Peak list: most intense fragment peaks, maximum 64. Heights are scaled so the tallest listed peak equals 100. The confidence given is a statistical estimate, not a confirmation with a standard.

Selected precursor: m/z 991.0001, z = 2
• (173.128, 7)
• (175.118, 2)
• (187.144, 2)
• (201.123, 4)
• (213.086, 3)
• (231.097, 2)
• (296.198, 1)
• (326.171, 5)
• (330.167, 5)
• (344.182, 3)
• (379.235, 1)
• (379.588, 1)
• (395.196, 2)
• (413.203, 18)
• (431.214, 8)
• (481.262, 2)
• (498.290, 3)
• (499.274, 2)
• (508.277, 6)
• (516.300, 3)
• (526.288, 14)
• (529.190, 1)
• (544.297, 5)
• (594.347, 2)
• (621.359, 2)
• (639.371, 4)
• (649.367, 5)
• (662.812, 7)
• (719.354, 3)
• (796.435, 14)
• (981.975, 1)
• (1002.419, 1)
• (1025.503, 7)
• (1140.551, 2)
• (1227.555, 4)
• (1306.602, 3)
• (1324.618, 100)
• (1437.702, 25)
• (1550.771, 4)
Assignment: SLETILPSDNDFPYTIR (0.99)
PTMs: none; Molecular formula: C89H137N21O30; Monoisotopic mass: 1979.9840 Da; Precursor error: +0.8 ppm; Explained intensity: 90%; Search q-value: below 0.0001; Stretches of unproven order: S1-L2, S8-D9, N10-D11, P13-I16
Fragment ions: 173.128 a2+, 175.118 y1+, 201.123 b2+, 213.086 internal ET-H2O, 231.097 internal ET, 326.171 internal LET-H2O, 330.167 b3+, 344.182 internal LET, 413.203 b4-H2O+, 431.214 b4+, 516.300 a5+, 526.288 b5-H2O+, 529.190 internal PSDND, 544.297 b5+, 639.371 b6-H2O+, 649.367 y5+, 662.812 y11++, 719.354 y12++, 796.435 y6+, 1025.503 y8+, 1227.555 y10+, 1306.602 y11-H2O+, 1324.618 y11+, 1437.702 y12+, 1550.771 y13+

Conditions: The sample analysed here came from Lathyrus oleraceus. Recorded for this sample: material: chloroplast membrane fraction; extract: sucrose gradient membrane fraction, in-gel tryptic digest. For digestion, trypsin was used. Instrument = Orbitrap Eclipse.